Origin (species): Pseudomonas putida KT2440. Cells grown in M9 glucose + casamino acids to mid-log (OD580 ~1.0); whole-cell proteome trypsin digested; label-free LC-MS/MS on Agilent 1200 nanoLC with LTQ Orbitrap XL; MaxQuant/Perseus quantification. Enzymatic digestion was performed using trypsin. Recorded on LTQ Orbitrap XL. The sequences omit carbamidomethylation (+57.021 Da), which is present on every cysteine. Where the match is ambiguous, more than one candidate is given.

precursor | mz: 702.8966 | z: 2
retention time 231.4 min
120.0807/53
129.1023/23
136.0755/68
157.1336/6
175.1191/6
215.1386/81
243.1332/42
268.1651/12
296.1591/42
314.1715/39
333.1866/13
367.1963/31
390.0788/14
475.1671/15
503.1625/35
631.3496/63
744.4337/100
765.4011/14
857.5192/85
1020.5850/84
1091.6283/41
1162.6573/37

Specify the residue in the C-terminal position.
The residue is arginine (R).

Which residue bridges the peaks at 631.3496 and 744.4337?
The gap comes to 113.0841. The residue that fits is leucine or isoleucine (L/I), residue mass 113.0841.

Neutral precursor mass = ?
By the relation M = (m/z − 1.00728) × 2, M is 1403.779 Da.

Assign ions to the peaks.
{"175.1191": "y1 +R", "333.1866": "y3 +AS", "631.3496": "y6 +NAL", "744.4337": "y7 +L", "857.5192": "y8 +L", "1020.5850": "y9 +Y", "1091.6283": "y10 +A", "1162.6573": "y11 +A", "243.1332": "b2 +EL", "314.1715": "b3 +A", "296.1591": "b3-H2O", "367.1963": "b4-H2O", "215.1386": "a2", "136.0755": "imm(Y)"}

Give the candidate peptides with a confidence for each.
ELAAYLLNALASR
Confidence: very high, 99%

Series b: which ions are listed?
b2 and b3.

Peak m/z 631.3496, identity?
Assignment for m/z 631.3496: y6, i.e. the last 6 residues (NALASR), charge 1+.

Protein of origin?
Ribosomal RNA small subunit methyltransferase C (rsmC, Q88PT7), residues 80 to 92.

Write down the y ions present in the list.
y1, y3, y6, y7, y8, y9, y10 and y11.